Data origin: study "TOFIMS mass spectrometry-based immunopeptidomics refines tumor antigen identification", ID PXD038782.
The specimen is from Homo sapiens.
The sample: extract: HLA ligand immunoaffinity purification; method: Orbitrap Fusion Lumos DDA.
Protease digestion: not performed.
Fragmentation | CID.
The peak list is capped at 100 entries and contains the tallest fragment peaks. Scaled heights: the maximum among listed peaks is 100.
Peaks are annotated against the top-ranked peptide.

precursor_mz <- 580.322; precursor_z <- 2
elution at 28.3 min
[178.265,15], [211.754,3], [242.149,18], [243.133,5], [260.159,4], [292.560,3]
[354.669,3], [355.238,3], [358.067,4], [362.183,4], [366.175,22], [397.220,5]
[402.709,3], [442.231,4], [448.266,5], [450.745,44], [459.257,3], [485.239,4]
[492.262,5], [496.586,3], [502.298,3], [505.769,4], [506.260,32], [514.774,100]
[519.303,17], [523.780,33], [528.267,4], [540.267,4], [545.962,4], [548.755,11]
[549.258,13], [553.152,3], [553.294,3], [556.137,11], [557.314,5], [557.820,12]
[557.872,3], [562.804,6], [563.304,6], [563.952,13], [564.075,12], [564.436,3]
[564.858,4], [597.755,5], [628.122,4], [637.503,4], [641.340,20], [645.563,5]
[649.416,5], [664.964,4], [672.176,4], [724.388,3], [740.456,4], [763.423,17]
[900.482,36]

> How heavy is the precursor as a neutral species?
1158.629 Da, found by subtracting 1.00728 from the m/z and multiplying the difference by 2.

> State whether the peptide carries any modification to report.
No modifications to list.

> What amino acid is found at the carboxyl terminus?
Leucine or isoleucine, i.e. L/I.

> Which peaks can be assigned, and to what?
242.149 -> y2-H2O; 243.133 -> y2-NH3; 260.159 -> y2; 397.220 -> y3; 442.231 -> b7-NH3++; 448.266 -> b3; 450.745 -> b7++; 505.769 -> b8-H2O++; 506.260 -> b8-NH3++; 514.774 -> b8++; 519.303 -> b4; 641.340 -> y5; 763.423 -> b6; 900.482 -> b7

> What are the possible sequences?
RYKAPFHQL - almost certain, 99%

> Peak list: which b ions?
b3, b4, b6, b7 and b8.